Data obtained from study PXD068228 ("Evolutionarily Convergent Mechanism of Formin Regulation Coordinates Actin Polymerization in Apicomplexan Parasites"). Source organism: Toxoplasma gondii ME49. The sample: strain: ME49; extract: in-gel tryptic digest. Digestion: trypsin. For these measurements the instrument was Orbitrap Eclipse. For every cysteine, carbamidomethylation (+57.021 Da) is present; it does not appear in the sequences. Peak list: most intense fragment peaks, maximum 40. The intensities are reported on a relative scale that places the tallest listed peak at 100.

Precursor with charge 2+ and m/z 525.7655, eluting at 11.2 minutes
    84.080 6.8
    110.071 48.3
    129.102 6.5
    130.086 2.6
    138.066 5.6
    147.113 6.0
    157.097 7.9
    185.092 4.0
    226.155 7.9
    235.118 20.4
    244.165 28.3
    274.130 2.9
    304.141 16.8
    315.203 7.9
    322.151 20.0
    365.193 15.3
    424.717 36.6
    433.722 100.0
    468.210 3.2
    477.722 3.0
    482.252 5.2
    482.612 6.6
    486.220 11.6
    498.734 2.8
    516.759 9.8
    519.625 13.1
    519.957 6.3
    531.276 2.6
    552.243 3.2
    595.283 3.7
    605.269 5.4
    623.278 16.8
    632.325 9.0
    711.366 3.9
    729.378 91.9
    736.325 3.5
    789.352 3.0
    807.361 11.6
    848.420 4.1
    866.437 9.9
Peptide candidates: {"SPHPTSEAPK": 0.99}
Mods: none
Error: +2.2 ppm
Share of listed intensity explained: 84%
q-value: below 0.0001
Protein match: Uncharacterized protein (TGME49_230940, S8F2W9)
Residues the ladder does not order: S6-E7
Fragment matches: 84.080 Imm-K-NH3, 110.071 Imm-H, 129.102 y1-H2O, 130.086 y1-NH3, 147.113 y1, 157.097 a2, 185.092 b2, 226.155 y2-H2O, 235.118 internal PH, 244.165 y2, 315.203 y3, 322.151 b3, 365.193 y7++, 424.717 y8-H2O++, 433.722 y8++, 482.252 y9++, 486.220 internal PTSEA, 516.759 p-H2O++, 531.276 y5, 632.325 y6, 711.366 y7-H2O, 729.378 y7, 736.325 b7, 789.352 b8-H2O, 807.361 b8, 848.420 y8-H2O, 866.437 y8